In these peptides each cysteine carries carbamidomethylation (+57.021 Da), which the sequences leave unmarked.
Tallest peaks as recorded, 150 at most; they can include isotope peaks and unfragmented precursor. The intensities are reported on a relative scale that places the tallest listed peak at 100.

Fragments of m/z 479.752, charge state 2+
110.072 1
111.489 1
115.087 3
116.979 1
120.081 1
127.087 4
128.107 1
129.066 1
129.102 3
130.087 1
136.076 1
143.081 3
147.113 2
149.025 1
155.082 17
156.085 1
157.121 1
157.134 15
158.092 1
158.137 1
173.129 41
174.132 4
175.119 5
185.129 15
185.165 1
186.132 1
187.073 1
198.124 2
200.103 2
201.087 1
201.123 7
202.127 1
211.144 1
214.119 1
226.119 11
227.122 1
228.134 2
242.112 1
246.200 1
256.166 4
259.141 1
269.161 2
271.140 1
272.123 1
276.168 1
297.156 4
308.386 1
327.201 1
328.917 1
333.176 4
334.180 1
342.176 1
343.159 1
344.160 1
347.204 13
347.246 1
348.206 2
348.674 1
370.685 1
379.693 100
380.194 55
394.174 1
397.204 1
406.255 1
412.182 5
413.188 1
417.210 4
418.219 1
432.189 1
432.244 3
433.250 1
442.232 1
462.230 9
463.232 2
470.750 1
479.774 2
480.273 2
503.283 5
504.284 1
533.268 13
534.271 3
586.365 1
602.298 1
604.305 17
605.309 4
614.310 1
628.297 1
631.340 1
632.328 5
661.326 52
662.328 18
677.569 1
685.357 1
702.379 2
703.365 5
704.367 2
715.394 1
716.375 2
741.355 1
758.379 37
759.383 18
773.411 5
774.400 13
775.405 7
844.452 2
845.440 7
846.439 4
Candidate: SLPGAADATR
Confidence: 99%
Formula: C39H67N13O15
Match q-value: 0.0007
From protein: serine-type D-Ala-D-Ala carboxypeptidase (C7S16_3117, A0AAW9D3A1)
Protein's organism: Burkholderia thailandensis
What each peak is:
mz,ion
379.693,y8^2
380.194,y8^2 13C
661.326,y7
173.129,a2
758.379,y8
759.383,y8 13C
662.328,y7 13C
604.305,y6
155.082,internal PG
533.268,y5
347.204,y3
226.119,internal PGA
462.230,y4
201.123,b2
175.119,y1
412.182,internal PGAAD
127.087,internal PG-CO
605.309,y6 13C
297.156,internal PGAA
174.132,a2 13C
115.087,internal AA-CO
534.271,y5 13C
143.081,internal AA
463.232,y4 13C
348.206,y3 13C
200.103,internal GAA
413.188,internal PGAAD 13C
259.141,y2-NH3
741.355,y8-NH3
370.685,y8-H2O^2
211.144,internal LP
227.122,internal PGA 13C
470.750,precursor-H2O^2
156.085,internal PG 13C
187.073,internal AD
158.092,y1-NH3
276.168,y2
202.127,b2 13C
129.066,internal GA

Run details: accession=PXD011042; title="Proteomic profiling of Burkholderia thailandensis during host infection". The study covers Homo sapiens and Burkholderia thailandensis. The study applies BONCAT labelling (azidonorleucine incorporated through an engineered methionyl-tRNA synthetase, then biotin click chemistry and streptavidin enrichment) to Burkholderia thailandensis. It profiles the bacterial proteome during infection of A549 human lung epithelial cells and compares it with bacterial monoculture in LB. Input lysates and enriched eluates were analysed, with three biological replicates per condition for the quantitative comparison. Peptides were generated by digestion with trypsin. The mass spectrometer used for acquisition was Q Exactive.